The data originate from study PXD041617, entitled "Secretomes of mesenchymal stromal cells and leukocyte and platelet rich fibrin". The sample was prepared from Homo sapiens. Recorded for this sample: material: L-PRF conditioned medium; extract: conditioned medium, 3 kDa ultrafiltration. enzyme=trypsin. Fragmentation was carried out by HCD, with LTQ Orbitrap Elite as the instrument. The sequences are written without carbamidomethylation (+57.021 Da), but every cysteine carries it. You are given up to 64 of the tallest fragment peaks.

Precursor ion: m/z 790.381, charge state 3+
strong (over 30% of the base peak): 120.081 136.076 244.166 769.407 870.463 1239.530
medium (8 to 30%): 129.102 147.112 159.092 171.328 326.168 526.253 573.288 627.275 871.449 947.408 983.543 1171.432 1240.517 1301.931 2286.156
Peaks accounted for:
147.112,y1 +K
244.166,y2 +P
573.288,y5 +EEA
769.407,y7 +PV
870.463,y8 +T
983.543,y9 +L
947.408,b9
1239.530,b11 +YE
129.102,y1-18
526.253,int. PVEEA
120.081,imm(F)
136.076,imm(Y)
Interpretation: GSYGPRAEEYEFLTPVEEAPK
Confidence: fairly high, 90%
Mods: none; Elemental formula: C107H157N25O36; Matched intensity: 74%; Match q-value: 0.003; Organism: Homo sapiens